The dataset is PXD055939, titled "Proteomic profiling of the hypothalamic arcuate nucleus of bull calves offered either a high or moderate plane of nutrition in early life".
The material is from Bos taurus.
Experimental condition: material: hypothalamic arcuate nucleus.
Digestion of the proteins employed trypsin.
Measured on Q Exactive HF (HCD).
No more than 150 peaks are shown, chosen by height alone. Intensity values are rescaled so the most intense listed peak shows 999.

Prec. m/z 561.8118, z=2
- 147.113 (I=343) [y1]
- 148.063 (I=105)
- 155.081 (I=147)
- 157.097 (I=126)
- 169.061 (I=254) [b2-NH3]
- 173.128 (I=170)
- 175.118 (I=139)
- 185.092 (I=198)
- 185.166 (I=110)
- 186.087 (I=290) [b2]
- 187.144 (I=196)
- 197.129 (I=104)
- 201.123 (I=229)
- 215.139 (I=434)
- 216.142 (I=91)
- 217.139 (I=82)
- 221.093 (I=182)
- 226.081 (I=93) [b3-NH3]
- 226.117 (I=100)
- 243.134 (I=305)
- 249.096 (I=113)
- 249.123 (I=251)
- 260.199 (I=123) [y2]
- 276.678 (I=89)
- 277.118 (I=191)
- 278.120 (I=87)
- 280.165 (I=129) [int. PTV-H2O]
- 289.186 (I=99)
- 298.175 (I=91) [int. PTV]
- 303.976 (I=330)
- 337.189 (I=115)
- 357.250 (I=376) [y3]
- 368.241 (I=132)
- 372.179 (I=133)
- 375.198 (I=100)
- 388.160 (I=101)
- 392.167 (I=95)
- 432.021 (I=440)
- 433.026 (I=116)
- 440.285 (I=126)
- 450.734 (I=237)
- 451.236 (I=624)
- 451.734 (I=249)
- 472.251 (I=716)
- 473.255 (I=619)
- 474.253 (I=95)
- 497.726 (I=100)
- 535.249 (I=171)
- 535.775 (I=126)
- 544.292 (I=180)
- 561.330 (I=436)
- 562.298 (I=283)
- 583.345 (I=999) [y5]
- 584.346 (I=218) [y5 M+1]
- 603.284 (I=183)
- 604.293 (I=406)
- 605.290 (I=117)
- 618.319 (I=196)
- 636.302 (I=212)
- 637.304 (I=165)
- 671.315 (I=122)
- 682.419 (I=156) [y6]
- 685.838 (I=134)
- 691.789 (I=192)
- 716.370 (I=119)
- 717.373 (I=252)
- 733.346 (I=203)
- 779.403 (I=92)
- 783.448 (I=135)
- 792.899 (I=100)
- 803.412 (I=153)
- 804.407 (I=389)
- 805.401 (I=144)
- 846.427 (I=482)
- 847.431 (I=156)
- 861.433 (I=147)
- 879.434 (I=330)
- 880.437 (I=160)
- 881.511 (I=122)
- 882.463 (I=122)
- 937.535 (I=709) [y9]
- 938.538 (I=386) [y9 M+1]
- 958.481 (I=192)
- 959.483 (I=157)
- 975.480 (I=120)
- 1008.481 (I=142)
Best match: GQGPTVPEPLK (confident, 99%)
Modified residues: none
Chemical formula: C50H83N13O16
Share of listed intensity explained: 22%
Taxon: Bos taurus
Stretches of unproven order: G1-Q2, G3-T5, P7-E8